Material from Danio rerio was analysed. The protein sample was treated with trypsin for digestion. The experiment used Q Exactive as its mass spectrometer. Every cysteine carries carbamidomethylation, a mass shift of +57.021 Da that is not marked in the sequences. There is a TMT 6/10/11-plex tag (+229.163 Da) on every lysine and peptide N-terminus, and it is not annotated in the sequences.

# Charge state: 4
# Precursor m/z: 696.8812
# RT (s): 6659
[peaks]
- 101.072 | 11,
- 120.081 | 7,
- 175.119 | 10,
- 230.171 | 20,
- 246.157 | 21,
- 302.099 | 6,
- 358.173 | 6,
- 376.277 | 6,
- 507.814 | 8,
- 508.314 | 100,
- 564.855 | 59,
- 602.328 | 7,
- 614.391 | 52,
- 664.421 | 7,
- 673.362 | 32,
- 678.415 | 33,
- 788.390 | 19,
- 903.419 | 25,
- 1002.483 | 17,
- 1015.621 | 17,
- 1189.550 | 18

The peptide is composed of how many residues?
It has 21 residues.

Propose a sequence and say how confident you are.
1. KLEADLVQIQGEVDDAVQEAR - 99%

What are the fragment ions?
175.119 y1 +R; 246.157 y2 +A; 602.328 y5 +VQE; 673.362 y6 +A; 788.390 y7 +D; 903.419 y8 +D; 1002.483 y9 +V; 1015.621 b5; 508.314 b5++; 564.855 b6++ +L; 614.391 b7++ +V; 678.415 b8++ +Q; 358.173 y3-NH3; 302.099 DDA internal; 101.072 immonium Q; 230.171 cleaved tag